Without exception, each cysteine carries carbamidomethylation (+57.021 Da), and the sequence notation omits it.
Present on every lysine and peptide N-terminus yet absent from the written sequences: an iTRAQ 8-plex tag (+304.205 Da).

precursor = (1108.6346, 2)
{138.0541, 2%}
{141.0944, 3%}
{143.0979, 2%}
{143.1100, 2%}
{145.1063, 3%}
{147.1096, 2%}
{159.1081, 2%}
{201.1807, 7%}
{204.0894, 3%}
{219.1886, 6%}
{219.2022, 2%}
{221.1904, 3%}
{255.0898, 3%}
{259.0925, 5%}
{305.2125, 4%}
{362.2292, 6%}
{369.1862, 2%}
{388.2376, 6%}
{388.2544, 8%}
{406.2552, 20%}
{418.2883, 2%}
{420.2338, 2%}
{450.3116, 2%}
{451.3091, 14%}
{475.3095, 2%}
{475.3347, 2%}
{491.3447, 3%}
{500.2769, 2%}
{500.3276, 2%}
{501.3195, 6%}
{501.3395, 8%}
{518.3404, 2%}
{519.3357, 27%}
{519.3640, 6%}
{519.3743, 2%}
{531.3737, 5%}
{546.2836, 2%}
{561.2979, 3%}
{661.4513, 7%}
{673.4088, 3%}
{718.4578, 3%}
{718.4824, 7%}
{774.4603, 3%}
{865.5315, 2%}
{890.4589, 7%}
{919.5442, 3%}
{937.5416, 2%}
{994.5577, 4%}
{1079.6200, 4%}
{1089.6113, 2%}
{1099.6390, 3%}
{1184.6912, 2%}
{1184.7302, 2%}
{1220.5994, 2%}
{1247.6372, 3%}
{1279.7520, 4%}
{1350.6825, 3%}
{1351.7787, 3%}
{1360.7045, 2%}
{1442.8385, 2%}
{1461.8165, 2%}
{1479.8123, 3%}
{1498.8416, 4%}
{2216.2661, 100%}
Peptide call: TIPGTYGLPFFGPIK [high, 99%]
Modifications: only the fixed ones | Formula: C94[13C]14H166N22[15N]2O25 | Precursor error: -14.4 ppm | Organism: Arachis hypogaea
Peak assignments:
- tag ion, 305.2125
- b1, 406.2552
- y1, 451.3091
- a2, 491.3447
- b2-H2O, 501.3395
- b2, 519.3357
- y3, 661.4513
- b4, 673.4088
- y4, 718.4824
- b5, 774.4603
- y5, 865.5315
- b6, 937.5416
- b7, 994.5577
- b8-H2O, 1089.6113
- prec-H2O++, 1099.6390
- y9, 1279.7520
- b10, 1351.7787
- y10, 1442.8385
- b11, 1498.8416

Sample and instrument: Species of origin: Arachis hypogaea. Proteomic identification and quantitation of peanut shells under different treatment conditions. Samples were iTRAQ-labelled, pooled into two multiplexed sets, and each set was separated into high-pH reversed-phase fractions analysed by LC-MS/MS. Sample conditions: run type: fraction series; material: shell; extract: high-pH reversed-phase peptide fraction; itraq channels: mixed treatment conditions. Protease for the digest: trypsin. These spectra were measured on TripleTOF 5600.